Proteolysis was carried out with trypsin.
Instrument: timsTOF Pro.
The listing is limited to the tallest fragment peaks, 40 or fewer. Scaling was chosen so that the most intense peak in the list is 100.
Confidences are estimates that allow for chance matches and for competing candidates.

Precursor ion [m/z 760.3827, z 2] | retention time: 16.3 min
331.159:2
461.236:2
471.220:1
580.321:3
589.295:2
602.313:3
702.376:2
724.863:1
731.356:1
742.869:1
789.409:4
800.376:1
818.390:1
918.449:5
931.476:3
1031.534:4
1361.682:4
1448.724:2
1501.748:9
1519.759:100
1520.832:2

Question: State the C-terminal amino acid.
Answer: Lysine (K).

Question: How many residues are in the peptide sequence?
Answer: Number of residues: 14.

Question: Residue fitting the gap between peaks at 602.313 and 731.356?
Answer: The separation is 129.043, consistent with glutamate (E) at residue mass 129.043.

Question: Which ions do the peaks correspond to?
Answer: {"461.236": "y4", "589.295": "y5 +Q", "702.376": "y6 +I", "789.409": "y7 +S", "918.449": "y8 +E", "1031.534": "y9 +L", "580.321": "y10^2 +K", "1361.682": "y12 +SD", "1448.724": "y13 +S", "724.863": "y13^2", "602.313": "b6", "731.356": "b7 +E", "818.390": "b8 +S", "931.476": "b9 +I", "471.220": "b5-H2O", "800.376": "b8-H2O", "1519.759": "prec", "331.159": "SDK internal"}

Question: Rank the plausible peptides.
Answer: ASSDKLESIQAENK (very strong, 99%)

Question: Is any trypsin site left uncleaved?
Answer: The missed-cleavage count is 1, with no cut after K5.